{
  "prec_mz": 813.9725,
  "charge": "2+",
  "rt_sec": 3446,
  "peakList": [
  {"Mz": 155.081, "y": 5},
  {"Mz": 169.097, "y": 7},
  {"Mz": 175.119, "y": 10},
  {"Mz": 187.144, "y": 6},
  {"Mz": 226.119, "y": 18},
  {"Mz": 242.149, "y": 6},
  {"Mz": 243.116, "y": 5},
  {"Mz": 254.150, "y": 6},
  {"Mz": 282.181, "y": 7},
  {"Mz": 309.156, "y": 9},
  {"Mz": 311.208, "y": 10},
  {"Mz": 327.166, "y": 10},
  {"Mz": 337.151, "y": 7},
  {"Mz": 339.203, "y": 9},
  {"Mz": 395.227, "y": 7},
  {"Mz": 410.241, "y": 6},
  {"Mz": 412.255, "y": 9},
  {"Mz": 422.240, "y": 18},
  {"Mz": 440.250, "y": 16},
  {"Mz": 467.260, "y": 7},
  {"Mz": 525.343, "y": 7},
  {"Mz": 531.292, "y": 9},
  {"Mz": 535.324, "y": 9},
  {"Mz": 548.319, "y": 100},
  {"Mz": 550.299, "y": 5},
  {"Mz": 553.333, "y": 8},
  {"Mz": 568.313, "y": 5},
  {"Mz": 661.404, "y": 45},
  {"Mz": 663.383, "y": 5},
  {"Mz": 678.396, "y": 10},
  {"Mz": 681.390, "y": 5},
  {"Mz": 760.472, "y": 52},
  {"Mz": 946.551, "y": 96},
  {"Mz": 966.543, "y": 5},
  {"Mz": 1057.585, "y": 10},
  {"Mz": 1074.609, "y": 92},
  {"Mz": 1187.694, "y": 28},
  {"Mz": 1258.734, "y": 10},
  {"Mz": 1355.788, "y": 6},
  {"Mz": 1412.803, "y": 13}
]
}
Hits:
#1 LTGPALQWVIPYIR (0.99)
Molecular formula: C79H123N19O18
Calculated monoisotopic mass: 1625.9293 Da
Neutral mass: 1625.930 Da
Stretches of unproven order: L1-T2, P11-I13
Marked peaks:
m/z 155.081: int GP
m/z 169.097: int PA
m/z 175.119: y1
m/z 187.144: a2
m/z 226.119: int GPA
m/z 242.149: int LQ
m/z 254.150: b3-H2O
m/z 282.181: int PAL
m/z 327.166: int TGPA
m/z 339.203: int GPAL
m/z 410.241: int PALQ
m/z 412.255: a5
m/z 422.240: b5-H2O
m/z 440.250: b5
m/z 525.343: a6
m/z 531.292: y4-NH3
m/z 535.324: b6-H2O
m/z 548.319: y4
m/z 553.333: b6
m/z 661.404: y5
m/z 663.383: b7-H2O
m/z 678.396: y11^2
m/z 681.390: b7
m/z 760.472: y6
m/z 946.551: y7
m/z 966.543: b9
m/z 1057.585: y8-NH3
m/z 1074.609: y8
m/z 1187.694: y9
m/z 1258.734: y10
m/z 1355.788: y11
m/z 1412.803: y12

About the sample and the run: Conditions of this sample: run type: standard. Fragmentation = HCD. Material: synthetic peptides.